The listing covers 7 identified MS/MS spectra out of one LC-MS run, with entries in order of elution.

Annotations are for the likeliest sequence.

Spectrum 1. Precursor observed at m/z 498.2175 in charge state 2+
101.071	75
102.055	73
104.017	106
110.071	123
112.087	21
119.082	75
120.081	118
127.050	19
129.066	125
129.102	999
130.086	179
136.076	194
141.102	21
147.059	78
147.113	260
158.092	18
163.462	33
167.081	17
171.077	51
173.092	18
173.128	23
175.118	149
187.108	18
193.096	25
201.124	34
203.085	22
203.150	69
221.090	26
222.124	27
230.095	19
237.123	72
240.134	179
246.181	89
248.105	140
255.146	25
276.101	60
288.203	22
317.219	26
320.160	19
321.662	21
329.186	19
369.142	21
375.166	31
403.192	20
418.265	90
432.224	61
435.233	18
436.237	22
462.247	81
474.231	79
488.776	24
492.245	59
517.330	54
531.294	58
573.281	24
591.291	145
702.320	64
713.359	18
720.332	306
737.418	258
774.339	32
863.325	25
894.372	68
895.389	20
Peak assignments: 175.118 = y1+; 288.203 = y2+; 462.247 = y3+; 591.291 = y4+; 720.332 = y5+; 894.372 = y6+; 276.101 = b2+; 158.092 = y1-NH3+; 573.281 = y4-H2O+; 702.320 = y5-H2O+; 248.105 = a2+; 102.055 = immonium E; 112.087 = immonium R-NH3
Peptide call: TC[+71.0371]EEC[+71.0371]LR 0.90
Likely interfering peptide: EKGYVTAVK (2+), giving 147.113 = y1+; 246.181 = y2+; 317.219 = y3+; 418.265 = y4+; 517.330 = y5+; 737.418 = y7+

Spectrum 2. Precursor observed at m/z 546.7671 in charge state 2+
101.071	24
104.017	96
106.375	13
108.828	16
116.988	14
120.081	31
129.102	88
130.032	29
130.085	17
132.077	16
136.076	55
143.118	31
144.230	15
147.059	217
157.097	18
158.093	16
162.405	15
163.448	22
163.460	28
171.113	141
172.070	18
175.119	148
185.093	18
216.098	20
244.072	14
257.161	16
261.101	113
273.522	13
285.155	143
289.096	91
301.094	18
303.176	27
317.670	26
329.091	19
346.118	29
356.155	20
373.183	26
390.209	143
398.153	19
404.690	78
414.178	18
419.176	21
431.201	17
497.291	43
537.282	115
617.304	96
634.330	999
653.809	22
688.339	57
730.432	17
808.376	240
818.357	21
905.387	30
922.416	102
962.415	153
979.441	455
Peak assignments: 175.119 = y1+; 303.176 = y2+; 390.209 = y3+; 537.282 = y4+; 634.330 = y5+; 317.670 = y5++; 808.376 = y6+; 404.690 = y6++; 922.416 = y7+; 979.441 = y8+; 171.113 = b2+; 285.155 = b3+; 158.093 = y1-NH3+; 373.183 = y3-NH3+; 617.304 = y5-NH3+; 905.387 = y7-NH3+; 962.415 = y8-NH3+; 143.118 = a2+; 257.161 = a3+; 172.070 = int. GN; 216.098 = int. SQ; 261.101 = int. NC[+71.0371]-CO; 289.096 = int. NC[+71.0371]; 346.118 = int. GNC[+71.0371]; 419.176 = int. C[+71.0371]PF; 101.071 = immonium Q; 120.081 = immonium F
Peptide call: IGNC[+71.0371]PFSQR 0.90

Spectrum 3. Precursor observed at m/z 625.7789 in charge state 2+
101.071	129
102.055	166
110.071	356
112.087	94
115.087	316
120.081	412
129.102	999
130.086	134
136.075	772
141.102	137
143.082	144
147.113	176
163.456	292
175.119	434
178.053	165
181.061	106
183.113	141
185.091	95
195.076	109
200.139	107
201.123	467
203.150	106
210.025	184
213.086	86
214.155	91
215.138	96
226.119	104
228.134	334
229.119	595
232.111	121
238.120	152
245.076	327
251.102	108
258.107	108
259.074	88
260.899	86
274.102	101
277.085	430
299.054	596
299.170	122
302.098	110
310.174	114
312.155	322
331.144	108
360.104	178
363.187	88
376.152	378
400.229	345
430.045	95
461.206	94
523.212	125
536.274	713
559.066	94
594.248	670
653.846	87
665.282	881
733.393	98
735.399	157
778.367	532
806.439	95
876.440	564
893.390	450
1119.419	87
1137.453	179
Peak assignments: 175.119 = y1+; 523.212 = y3+; 594.248 = y4+; 665.282 = y5+; 778.367 = y6+; 893.390 = y7+; 1137.453 = y9+; 229.119 = b2+; 201.123 = a2+; 360.104 = int. DED; 102.055 = immonium E; 112.087 = immonium R-NH3
Peptide call: LDEDLAAC[+71.0371]C[+71.0371]R 0.90

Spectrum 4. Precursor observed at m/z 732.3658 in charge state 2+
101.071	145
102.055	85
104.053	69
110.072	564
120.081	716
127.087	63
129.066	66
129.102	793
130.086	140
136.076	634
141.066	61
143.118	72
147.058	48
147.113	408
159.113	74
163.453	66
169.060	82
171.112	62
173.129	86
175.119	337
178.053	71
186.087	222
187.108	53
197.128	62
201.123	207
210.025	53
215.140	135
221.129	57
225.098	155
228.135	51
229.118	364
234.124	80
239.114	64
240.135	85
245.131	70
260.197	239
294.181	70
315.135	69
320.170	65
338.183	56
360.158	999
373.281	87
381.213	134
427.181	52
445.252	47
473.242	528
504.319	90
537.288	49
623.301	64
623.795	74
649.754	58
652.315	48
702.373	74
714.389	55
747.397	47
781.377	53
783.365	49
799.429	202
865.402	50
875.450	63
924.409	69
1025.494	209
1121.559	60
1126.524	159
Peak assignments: 147.113 = y1+; 294.181 = y2+; 381.213 = y3+; 783.365 = y6+; 1025.494 = y8+; 201.123 = b2+; 338.183 = b3+; 129.102 = y1-H2O+; 130.086 = y1-NH3+; 623.301 = y10-H2O++; 623.795 = y10-NH3++; 320.170 = b3-H2O+; 173.129 = a2+; 102.055 = immonium E; 110.072 = immonium H; 120.081 = immonium F
Peptide call: ISHTLEDC[+71.0371]ISFK 0.90

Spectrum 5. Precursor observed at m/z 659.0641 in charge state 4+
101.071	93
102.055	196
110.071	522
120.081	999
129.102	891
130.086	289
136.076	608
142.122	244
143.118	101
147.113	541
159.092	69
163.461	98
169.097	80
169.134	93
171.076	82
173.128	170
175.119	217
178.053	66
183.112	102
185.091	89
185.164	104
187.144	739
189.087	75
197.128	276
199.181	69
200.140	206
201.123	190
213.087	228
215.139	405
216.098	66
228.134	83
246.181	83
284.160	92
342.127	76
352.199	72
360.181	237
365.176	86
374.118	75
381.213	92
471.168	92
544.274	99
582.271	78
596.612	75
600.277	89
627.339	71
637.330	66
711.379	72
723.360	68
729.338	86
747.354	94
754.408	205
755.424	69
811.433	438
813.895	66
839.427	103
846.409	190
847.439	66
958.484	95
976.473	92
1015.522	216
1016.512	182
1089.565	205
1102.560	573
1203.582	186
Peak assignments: 147.113 = y1+; 246.181 = y2+; 197.128 = y3++; 839.427 = y7+; 596.612 = y16+++; 215.139 = b2+; 352.199 = b3+; 600.277 = b5+; 747.354 = b6+; 846.409 = b7+; 129.102 = y1-H2O+; 130.086 = y1-NH3+; 544.274 = y9-NH3++; 582.271 = b5-H2O+; 729.338 = b6-H2O+; 365.176 = b6-H2O++; 187.144 = a2+; 342.127 = int. PDE; 374.118 = int. DEE; 471.168 = int. PDEE; 101.071 = immonium Q; 102.055 = immonium E; 110.071 = immonium H; 120.081 = immonium F
Peptide call: TIHM(ox)TFVPDEEVGGHQGM(ox)ELFVK 0.90
Formula: C116H177N29O37S2; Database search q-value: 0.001; Residues whose order the peaks leave open: T1-I2, M4-T5, P8-Q16, G17-L20

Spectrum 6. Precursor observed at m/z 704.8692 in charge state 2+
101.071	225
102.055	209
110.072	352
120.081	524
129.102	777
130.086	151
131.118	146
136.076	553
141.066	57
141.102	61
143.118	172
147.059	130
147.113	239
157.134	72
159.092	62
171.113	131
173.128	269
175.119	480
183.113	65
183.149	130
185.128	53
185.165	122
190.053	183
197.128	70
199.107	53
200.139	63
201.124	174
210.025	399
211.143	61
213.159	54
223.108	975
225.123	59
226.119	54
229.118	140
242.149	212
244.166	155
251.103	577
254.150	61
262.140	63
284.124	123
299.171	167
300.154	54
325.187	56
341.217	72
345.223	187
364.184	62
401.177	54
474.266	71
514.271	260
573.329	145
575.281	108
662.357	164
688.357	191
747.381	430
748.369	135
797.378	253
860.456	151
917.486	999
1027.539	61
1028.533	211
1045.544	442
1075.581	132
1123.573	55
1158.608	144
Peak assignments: 175.119 = y1+; 345.223 = y3+; 474.266 = y4+; 573.329 = y5+; 747.381 = y6+; 860.456 = y7+; 917.486 = y8+; 1045.544 = y9+; 251.103 = b2+; 364.184 = b3+; 662.357 = b6+; 1027.539 = y9-H2O+; 514.271 = y9-H2O++; 223.108 = a2+; 143.118 = int. GL-CO; 171.113 = int. GL; 201.124 = int. VE-CO; 229.118 = int. VE; 242.149 = int. LQ; 299.171 = int. LQG; 300.154 = int. EGL; 101.071 = immonium Q; 102.055 = immonium E; 136.076 = immonium Y
Peptide call: SYLQGLC[+71.0371]VEGLR 0.90

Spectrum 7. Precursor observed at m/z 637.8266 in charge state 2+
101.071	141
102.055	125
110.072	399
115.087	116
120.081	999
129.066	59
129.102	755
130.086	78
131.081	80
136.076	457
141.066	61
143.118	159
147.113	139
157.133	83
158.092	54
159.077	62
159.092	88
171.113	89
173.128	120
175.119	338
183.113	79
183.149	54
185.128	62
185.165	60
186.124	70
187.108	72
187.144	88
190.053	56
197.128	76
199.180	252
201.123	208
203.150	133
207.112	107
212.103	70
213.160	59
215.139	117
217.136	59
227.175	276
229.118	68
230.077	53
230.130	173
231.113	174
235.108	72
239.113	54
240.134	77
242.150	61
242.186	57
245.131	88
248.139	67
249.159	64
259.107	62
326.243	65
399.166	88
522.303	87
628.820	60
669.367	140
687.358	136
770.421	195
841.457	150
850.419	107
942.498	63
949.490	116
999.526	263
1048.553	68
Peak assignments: 175.119 = y1+; 522.303 = y4+; 669.367 = y5+; 770.421 = y6+; 841.457 = y7+; 942.498 = y8+; 999.526 = y9+; 158.092 = y1-NH3+; 259.107 = b2-NH3+; 101.071 = a1+; 248.139 = a2+; 628.820 = p-H2O++; 120.081 = immonium F
Peptide call: QFGTATFFSLR 0.90
Formula: C60H87N15O16; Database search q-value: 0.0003; Residues whose order the peaks leave open: Q1-F2, F8-L10

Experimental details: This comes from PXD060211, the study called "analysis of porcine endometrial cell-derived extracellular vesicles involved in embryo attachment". Source organism: Sus scrofa domesticus. Digestion enzyme: trypsin. The instrument in this experiment was Q Exactive.